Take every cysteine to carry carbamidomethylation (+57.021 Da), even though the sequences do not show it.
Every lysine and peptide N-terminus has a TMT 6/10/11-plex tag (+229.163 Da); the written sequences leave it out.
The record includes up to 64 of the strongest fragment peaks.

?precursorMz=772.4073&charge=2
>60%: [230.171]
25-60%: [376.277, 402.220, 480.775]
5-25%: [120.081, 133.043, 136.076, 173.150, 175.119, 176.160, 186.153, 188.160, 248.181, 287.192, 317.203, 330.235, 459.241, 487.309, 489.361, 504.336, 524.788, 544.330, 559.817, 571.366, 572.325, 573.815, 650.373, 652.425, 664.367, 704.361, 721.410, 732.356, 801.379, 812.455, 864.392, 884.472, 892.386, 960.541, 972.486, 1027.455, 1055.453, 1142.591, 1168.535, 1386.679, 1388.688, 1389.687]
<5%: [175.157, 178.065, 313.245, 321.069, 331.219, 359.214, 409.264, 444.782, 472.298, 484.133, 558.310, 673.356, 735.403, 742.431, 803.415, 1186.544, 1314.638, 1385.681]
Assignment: GDGLCCYLK
Assignment confidence: 0.99
Also possible: none
PTMs: only the fixed ones | Monoisotopic mass: 1542.7940 Da | Error: +3.9 ppm | Source protein: 17S U2 SnRNP complex component HTATSF1 (Htatsf1, Q8BGC0) | Position in protein: 183-191
Fragment matches: 230.171 -> tag ion, 376.277 -> y1, 402.220 -> b2, 136.076 -> Y immonium, 459.241 -> b3, 572.325 -> b4, 1055.453 -> b7, 1027.455 -> a7, 892.386 -> b6, 864.392 -> a6, 489.361 -> y2, 544.330 -> a4, 732.356 -> b5, 652.425 -> y3, 133.043 -> C(cam) immonium, 704.361 -> a5, 972.486 -> y5, 812.455 -> y4, 1142.591 -> y7, 1168.535 -> b8, 287.192 -> b1, 484.133 -> CCY internal

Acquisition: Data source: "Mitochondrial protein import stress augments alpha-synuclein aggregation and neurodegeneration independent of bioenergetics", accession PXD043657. The sample comes from Mus musculus. Experimental condition: material: spinal cord, Triton X-100 insoluble fraction; extract: 0.5% Triton X-100 insoluble fraction. Protease for the digest: trypsin. Which instrument? Orbitrap Fusion Lumos.